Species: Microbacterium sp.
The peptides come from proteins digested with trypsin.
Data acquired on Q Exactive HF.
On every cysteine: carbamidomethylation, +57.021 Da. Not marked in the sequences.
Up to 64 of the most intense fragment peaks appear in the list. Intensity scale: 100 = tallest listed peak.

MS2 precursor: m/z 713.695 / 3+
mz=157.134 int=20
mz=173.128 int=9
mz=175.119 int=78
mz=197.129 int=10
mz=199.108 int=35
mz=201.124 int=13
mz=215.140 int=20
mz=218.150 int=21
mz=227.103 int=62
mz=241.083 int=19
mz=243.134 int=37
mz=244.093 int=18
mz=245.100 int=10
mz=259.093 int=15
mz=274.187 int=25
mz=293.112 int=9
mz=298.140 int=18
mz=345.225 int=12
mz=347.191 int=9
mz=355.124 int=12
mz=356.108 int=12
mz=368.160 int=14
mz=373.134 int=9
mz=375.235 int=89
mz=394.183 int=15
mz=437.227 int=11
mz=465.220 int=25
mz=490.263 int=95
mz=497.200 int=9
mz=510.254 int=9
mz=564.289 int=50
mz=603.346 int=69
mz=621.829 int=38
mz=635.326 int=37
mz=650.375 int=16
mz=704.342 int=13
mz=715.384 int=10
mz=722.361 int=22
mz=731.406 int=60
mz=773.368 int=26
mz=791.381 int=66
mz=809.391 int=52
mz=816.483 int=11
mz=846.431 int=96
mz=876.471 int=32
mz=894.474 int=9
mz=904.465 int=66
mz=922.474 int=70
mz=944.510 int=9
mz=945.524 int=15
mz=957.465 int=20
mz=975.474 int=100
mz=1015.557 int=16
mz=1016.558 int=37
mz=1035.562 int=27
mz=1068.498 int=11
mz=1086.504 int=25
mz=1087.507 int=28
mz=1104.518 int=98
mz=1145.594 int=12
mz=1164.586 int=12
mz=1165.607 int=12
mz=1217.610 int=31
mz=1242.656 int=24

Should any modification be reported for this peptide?
No modifications to list.

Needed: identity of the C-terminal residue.
Residue: arginine (R).

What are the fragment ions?
175.119 [y1] | 274.187 [y2] | 375.235 [y3] | 490.263 [y4] | 603.346 [y5] | 731.406 [y6] | 846.431 [y7] | 975.474 [y8] | 1104.518 [y9] | 1217.610 [y10] | 394.183 [b4] | 465.220 [b5] | 564.289 [b6] | 635.326 [b7] | 722.361 [b8] | 809.391 [b9] | 922.474 [b10] | 1035.562 [b11] | 957.465 [y8-H2O] | 1086.504 [y9-H2O] | 704.342 [b8-H2O] | 791.381 [b9-H2O] | 904.465 [b10-H2O] | 437.227 [a5] | 894.474 [a10] | 173.128 [internal SL-CO] | 201.124 [internal SL] | 215.140 [internal LE-CO] | 241.083 [internal EE-H2O] | 243.134 [internal LE] | 244.093 [internal DQ] | 259.093 [internal EE] | 355.124 [internal EDQ-H2O] | 373.134 [internal EDQ] | 1087.507 [y9-H2O 13C]

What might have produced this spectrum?
AQGHAVASSLLEEDQLDTVR (confidence 99%)

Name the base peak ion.
The signal at m/z 975.474 is annotated y8: the last 8 residues (EDQLDTVR), charge 1+.

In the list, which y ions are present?
y1, y2, y3, y4, y5, y6, y7, y8, y9 and y10.

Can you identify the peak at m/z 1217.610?
m/z 1217.610 is due to y10, that is, the last 10 residues (LEEDQLDTVR), charge 1+.